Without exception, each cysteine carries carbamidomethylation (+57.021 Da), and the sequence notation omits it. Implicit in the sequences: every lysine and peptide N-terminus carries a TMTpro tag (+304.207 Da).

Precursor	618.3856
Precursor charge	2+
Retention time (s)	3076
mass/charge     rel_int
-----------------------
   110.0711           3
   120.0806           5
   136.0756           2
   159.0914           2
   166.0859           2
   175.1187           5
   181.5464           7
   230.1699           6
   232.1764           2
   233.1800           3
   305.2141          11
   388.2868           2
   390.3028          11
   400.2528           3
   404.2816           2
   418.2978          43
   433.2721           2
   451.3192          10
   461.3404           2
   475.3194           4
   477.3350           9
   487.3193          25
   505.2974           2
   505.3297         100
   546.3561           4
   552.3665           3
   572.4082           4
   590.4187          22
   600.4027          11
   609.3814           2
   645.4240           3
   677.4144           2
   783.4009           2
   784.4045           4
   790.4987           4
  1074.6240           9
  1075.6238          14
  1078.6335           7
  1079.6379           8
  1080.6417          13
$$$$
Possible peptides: {"TLSALLTGR": "more likely than not, 80%"}
Annotation: 175.1187: y1, 305.2141: whole tag, 609.3814: precursor-H2O 2+, 677.4144: b4, 790.4987: b5

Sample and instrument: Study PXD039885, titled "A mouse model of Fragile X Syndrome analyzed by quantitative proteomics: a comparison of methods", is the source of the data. The biological source of the sample is Mus musculus. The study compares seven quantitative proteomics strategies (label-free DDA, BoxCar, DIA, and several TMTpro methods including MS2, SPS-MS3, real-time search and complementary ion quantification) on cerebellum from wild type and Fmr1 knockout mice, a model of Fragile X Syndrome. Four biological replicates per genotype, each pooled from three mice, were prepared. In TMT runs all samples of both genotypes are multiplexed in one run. Conditions of this sample: material: cerebellum; tmt mix: wild type and Fmr1 knockout. The protease here was trypsin. Spectra were acquired by HCD fragmentation; the instrument was Orbitrap Eclipse.